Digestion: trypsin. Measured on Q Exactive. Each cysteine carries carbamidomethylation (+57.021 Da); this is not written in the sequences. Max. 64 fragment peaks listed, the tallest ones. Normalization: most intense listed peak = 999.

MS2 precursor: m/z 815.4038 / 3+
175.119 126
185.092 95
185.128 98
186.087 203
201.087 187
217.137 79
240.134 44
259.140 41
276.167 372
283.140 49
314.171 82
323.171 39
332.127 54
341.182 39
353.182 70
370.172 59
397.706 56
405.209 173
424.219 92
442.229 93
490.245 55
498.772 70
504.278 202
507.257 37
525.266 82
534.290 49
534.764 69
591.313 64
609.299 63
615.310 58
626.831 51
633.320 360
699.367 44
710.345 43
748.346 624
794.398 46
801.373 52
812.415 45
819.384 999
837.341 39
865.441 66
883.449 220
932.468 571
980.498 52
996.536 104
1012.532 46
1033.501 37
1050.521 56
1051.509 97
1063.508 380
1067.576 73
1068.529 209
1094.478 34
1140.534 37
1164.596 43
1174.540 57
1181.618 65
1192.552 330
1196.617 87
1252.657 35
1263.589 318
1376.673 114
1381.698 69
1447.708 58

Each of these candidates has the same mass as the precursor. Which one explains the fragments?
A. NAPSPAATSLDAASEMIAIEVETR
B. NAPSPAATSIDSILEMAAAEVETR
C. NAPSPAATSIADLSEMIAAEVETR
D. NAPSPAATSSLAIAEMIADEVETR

Answer D: NAPSPAATSSLAIAEMIADEVETR.

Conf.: 0.99
Matched peaks: y1 = 175.119, internal PS = 185.092, internal LA = 185.128, b2 = 186.087, internal AE = 201.087, internal PAA = 240.134, y2-NH3 = 259.140, y2 = 276.167, b3 = 283.140, internal IAE = 314.171, internal AEM = 332.127, internal PAAT = 341.182, internal APSP = 353.182, b4 = 370.172, y3 = 405.209, internal PSPAA = 424.219, y4 = 504.278, internal PSPAAT = 525.266, b7 = 609.299, y5-H2O = 615.310, y5 = 633.320, b8 = 710.345, y6 = 748.346, y7-H2O = 801.373, y7 = 819.384, y8 = 932.468, b12-H2O = 1050.521, b12-NH3 = 1051.509, y9 = 1063.508, b12 = 1068.529, b13-NH3 = 1164.596, y10-H2O = 1174.540, b13 = 1181.618, y10 = 1192.552, b14 = 1252.657, y11 = 1263.589, y12 = 1376.673, b15 = 1381.698, y13 = 1447.708